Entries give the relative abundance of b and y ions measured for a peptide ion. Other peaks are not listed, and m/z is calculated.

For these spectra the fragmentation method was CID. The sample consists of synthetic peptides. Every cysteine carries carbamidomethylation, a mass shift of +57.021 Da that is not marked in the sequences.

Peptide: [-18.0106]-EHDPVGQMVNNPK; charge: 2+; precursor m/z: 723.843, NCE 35
<peaks>
244.166 = 7 [y2]
249.098 = 15 [b2]
358.208 = 6 [y3]
364.125 = 54 [b3]
415.713 = 2 [y7++]
438.687 = 2 [b8++]
461.178 = 11 [b4]
472.251 = 16 [y4]
488.221 = 1 [b9++]
542.284 = 12 [y10++]
545.243 = 2 [b10++]
560.246 = 47 [b5]
571.320 = 17 [y5]
599.798 = 13 [y11++]
602.264 = 2 [b11++]
617.268 = 13 [b6]
650.791 = 4 [b12++]
668.327 = 2 [y12++]
702.360 = 41 [y6]
745.326 = 21 [b7]
830.419 = 14 [y7]
876.367 = 15 [b8]
887.440 = 100 [y8]
975.435 = 15 [b9]
986.509 = 6 [y9]
1083.562 = 73 [y10]
1089.478 = 10 [b10]
1198.589 = 13 [y11]
1203.521 = 21 [b11]
1300.574 = 4 [b12]
</peaks>

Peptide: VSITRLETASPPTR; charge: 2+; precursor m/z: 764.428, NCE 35
<peaks>
365.198 = 1 [y7++]
373.219 = 3 [y3]
401.239 = 3 [b4]
470.272 = 69 [y4]
486.261 = 1 [y9++]
529.796 = 3 [b10++]
557.304 = 60 [y5]
564.312 = 5 [y10++]
578.322 = 2 [b11++]
614.836 = 5 [y11++]
626.848 = 2 [b12++]
628.341 = 22 [y6]
670.425 = 9 [b6]
671.378 = 15 [y12++]
677.372 = 5 [b13++]
714.894 = 6 [y13++]
729.389 = 100 [y7]
799.467 = 70 [b7]
858.432 = 41 [y8]
900.515 = 7 [b8]
971.516 = 82 [y9]
1058.584 = 98 [b10]
1127.617 = 2 [y10]
1155.637 = 3 [b11]
1252.690 = 1 [b12]
1353.737 = 23 [b13]
</peaks>

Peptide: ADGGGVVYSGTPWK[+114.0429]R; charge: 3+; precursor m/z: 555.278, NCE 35
<peaks>
187.071 = 7 [b2]
244.093 = 2 [b3]
350.698 = 17 [y4++]
358.136 = 1 [b5]
401.222 = 3 [y5++]
417.257 = 2 [y2]
429.733 = 4 [y6++]
457.204 = 9 [b6]
473.249 = 9 [y7++]
603.336 = 5 [y3]
604.315 = 100 [y9++]
653.849 = 12 [y10++]
682.359 = 24 [y11++]
700.389 = 19 [y4]
710.870 = 10 [y12++]
719.336 = 5 [b8]
739.381 = 76 [y13++]
796.894 = 14 [y14++]
801.437 = 4 [y5]
858.458 = 3 [y6]
945.490 = 3 [y7]
964.437 = 1 [b11]
</peaks>

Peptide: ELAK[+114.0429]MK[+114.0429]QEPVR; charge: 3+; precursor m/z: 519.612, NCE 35
<peaks>
175.119 = 5 [y1]
186.124 = 3 [y3++]
243.134 = 12 [b2]
274.187 = 4 [y2]
314.171 = 9 [b3]
314.674 = 5 [y5++]
344.178 = 7 [b5++]
371.240 = 55 [y3]
435.743 = 48 [y6++]
465.247 = 9 [b6++]
500.283 = 45 [y4]
501.263 = 100 [y7++]
529.277 = 2 [b7++]
556.309 = 3 [b4]
593.798 = 8 [b8++]
622.332 = 26 [y8++]
628.341 = 51 [y5]
657.851 = 43 [y9++]
687.349 = 7 [b5]
691.858 = 1 [b10++]
714.393 = 8 [y10++]
</peaks>

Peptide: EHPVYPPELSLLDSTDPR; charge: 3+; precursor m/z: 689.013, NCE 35
<peaks>
272.172 = 52 [y2]
387.199 = 12 [y3]
402.198 = 2 [y7++]
410.703 = 1 [b7++]
458.740 = 2 [y8++]
463.230 = 2 [b4]
475.224 = 1 [b8++]
488.246 = 9 [y4]
502.256 = 3 [y9++]
531.766 = 8 [b9++]
558.798 = 3 [y10++]
575.278 = 29 [y5]
623.320 = 74 [y11++]
626.293 = 7 [b5]
631.824 = 43 [b11++]
671.846 = 14 [y12++]
720.372 = 2 [y13++]
745.880 = 38 [b13++]
789.396 = 17 [b14++]
801.904 = 3 [y14++]
803.389 = 37 [y7]
839.920 = 36 [b15++]
851.438 = 3 [y15++]
897.433 = 100 [b16++]
899.965 = 6 [y16++]
916.473 = 4 [y8]
949.441 = 3 [b8]
968.494 = 2 [y17++]
1003.505 = 3 [y9]
1062.526 = 3 [b9]
1149.557 = 3 [b10]
1262.642 = 1 [b11]
</peaks>

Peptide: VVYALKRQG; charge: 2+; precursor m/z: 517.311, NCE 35
<peaks>
199.144 = 7 [b2]
301.193 = 4 [y5++]
336.711 = 6 [y6++]
360.199 = 16 [y3]
362.207 = 9 [b3]
418.243 = 100 [y7++]
433.245 = 9 [b4]
467.777 = 17 [y8++]
488.294 = 27 [y4]
546.329 = 5 [b5]
601.378 = 21 [y5]
672.415 = 20 [y6]
674.424 = 2 [b6]
835.478 = 32 [y7]
</peaks>

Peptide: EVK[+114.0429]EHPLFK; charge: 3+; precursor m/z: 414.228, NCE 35
<peaks>
147.113 = 5 [y1]
229.118 = 4 [b2]
252.663 = 100 [y4++]
294.181 = 7 [y2]
300.653 = 3 [b4++]
321.192 = 21 [y5++]
369.182 = 5 [b5++]
385.713 = 26 [y6++]
407.265 = 8 [y3]
471.256 = 5 [b3]
474.251 = 13 [b7++]
504.318 = 81 [y4]
506.782 = 72 [y7++]
547.785 = 45 [b8++]
556.317 = 7 [y8++]
641.377 = 3 [y5]
737.358 = 2 [b5]
770.420 = 1 [y6]
</peaks>

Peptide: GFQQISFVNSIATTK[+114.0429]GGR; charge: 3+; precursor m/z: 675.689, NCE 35
<peaks>
205.097 = 2 [b2]
289.162 = 4 [y3]
333.156 = 5 [b3]
367.201 = 3 [y6++]
402.720 = 3 [y7++]
459.262 = 1 [y8++]
461.214 = 5 [b4]
502.778 = 2 [y9++]
531.300 = 3 [y4]
559.799 = 5 [y10++]
574.298 = 21 [b5]
609.333 = 11 [y11++]
632.347 = 6 [y5]
661.330 = 7 [b6]
682.868 = 1 [y12++]
726.384 = 100 [y13++]
733.395 = 4 [y6]
804.432 = 9 [y7]
808.399 = 2 [b7]
846.955 = 33 [y15++]
907.467 = 2 [b8]
910.984 = 9 [y16++]
917.516 = 1 [y8]
925.973 = 4 [b17++]
984.518 = 5 [y17++]
1004.548 = 1 [y9]
</peaks>

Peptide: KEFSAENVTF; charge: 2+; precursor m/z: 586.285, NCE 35
<peaks>
166.086 = 5 [y1]
267.134 = 55 [y2]
366.202 = 3 [y3]
405.213 = 9 [b3]
453.222 = 14 [b8++]
480.245 = 12 [y4]
492.245 = 4 [b4]
503.746 = 74 [b9++]
563.282 = 18 [b5]
609.288 = 7 [y5]
680.325 = 2 [y6]
692.325 = 20 [b6]
767.357 = 5 [y7]
806.368 = 9 [b7]
905.436 = 100 [b8]
914.425 = 3 [y8]
1006.484 = 59 [b9]
</peaks>

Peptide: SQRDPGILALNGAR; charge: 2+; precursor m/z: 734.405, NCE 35
<peaks>
216.098 = 2 [b2]
246.156 = 1 [y2]
303.178 = 2 [y3]
372.199 = 6 [b3]
417.220 = 2 [y4]
434.238 = 1 [b8++]
469.756 = 2 [b9++]
487.226 = 64 [b4]
530.305 = 5 [y5]
583.320 = 3 [b11++]
584.279 = 2 [b5]
601.342 = 8 [y6]
611.831 = 4 [b12++]
626.860 = 3 [y12++]
641.300 = 3 [b6]
647.349 = 2 [b13++]
690.889 = 7 [y13++]
714.426 = 9 [y7]
754.384 = 3 [b7]
827.510 = 2 [y8]
867.468 = 7 [b8]
884.531 = 3 [y9]
938.505 = 6 [b9]
981.584 = 100 [y10]
1051.589 = 5 [b10]
1096.611 = 11 [y11]
1165.632 = 4 [b11]
1222.654 = 2 [b12]
1293.691 = 5 [b13]
</peaks>